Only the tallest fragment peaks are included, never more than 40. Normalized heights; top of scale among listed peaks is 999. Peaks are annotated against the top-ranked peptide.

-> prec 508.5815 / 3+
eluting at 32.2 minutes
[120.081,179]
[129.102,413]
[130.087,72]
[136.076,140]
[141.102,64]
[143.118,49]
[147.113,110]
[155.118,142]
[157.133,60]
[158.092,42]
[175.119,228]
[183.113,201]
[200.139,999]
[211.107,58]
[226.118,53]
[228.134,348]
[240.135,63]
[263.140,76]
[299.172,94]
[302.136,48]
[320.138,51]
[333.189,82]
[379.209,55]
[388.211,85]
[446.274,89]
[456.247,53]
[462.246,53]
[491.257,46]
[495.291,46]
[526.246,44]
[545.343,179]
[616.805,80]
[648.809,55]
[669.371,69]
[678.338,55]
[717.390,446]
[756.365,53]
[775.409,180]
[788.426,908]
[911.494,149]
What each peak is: {"200.139": "a2", "228.134": "b2", "175.119": "y1", "120.081": "imm(F)", "616.805": "y10-CH4SO^2", "211.107": "b2-NH3", "379.209": "y3", "648.809": "y10^2", "462.246": "y4-CH4SO", "756.365": "b6", "526.246": "y4", "158.092": "y1-NH3"}
Hits: {"NLNREELEM[Oxidation]GFR": "90%"}
Elemental formula: C63H102N20O22S
Share of listed intensity explained: 35%
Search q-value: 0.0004
Measured neutral mass: 1522.723 Da
Order not fixed by the main ion series: N1-L2, N3-E6, L7-E8, G10-F11
Another precursor seems to contribute: NLAGDVIGTR/2 at m/z 508.28, with b3 299.172, y3 333.189, y4 446.274, y5 545.343, y7 717.390, y8 788.426

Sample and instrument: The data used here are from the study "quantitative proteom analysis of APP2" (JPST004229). The biological source of the sample is Arabidopsis thaliana. Cleavage enzyme: trypsin. These are HCD spectra acquired on Orbitrap Exploris 480.